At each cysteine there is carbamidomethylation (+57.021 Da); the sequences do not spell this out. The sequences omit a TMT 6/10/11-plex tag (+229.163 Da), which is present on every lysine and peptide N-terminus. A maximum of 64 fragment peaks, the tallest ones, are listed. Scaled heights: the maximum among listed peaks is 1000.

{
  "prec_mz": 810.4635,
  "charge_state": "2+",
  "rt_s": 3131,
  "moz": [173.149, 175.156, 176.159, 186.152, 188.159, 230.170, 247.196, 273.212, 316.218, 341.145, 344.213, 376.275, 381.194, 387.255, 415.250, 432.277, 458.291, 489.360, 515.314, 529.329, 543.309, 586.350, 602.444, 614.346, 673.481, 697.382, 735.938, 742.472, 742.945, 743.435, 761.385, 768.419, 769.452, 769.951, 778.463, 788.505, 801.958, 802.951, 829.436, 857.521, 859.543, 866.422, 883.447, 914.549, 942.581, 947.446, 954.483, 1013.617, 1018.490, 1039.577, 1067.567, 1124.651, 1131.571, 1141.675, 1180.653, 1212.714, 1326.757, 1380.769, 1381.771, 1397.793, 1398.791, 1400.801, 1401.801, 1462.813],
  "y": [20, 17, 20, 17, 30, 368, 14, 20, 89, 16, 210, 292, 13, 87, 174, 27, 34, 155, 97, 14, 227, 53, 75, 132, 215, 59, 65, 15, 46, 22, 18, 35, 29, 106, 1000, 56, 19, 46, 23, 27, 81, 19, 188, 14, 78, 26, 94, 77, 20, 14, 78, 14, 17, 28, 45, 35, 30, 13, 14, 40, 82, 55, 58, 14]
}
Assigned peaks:
376.275 → y1
489.360 → y2
602.444 → y3
673.481 → y4
788.505 → y5
859.543 → y6
344.213 → b1
415.250 → b2
543.309 → b3
614.346 → b4
761.385 → b5
947.446 → b7
1018.490 → b8
1131.571 → b9
942.581 → y7-CH4SO
1013.617 → y8-CH4SO
1141.675 → y9-CH4SO
1212.714 → y10-CH4SO
697.382 → b5-CH4SO
768.419 → b6-CH4SO
883.447 → b7-CH4SO
954.483 → b8-CH4SO
1067.567 → b9-CH4SO
1180.653 → b10-CH4SO
316.218 → a1
387.255 → a2
515.314 → a3
586.350 → a4
778.463 → parent-CH4SO++
230.170 → tag ion
Ranking: {"NAQAM(ox)ADALLK": "99%"}
Chemical formula: C64[13C]8H124N16[15N]2O21S | Calculated monoisotopic mass: 1618.9118 Da | Mass error: +0.4 ppm | Share of listed intensity explained: 80% | Bond coverage: 10 of 10 | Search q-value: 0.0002 | Protein match: Serine hydroxymethyltransferase, mitochondrial (Shmt2, Q9CZN7) | Protein positions: 357-367 | Species: Mus musculus | Neutral mass: 1618.912 Da | Residues whose order the peaks leave open: none

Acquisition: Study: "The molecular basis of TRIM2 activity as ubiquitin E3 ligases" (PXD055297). Species listed for the study: Homo sapiens and Mus musculus. Sample conditions: method: TMT isobaric labelling, high pH reversed-phase fractionation, nanoLC-MS/MS DDA; fraction: fraction 3. Protease used: trypsin. The technique used to fragment the peptides was HCD.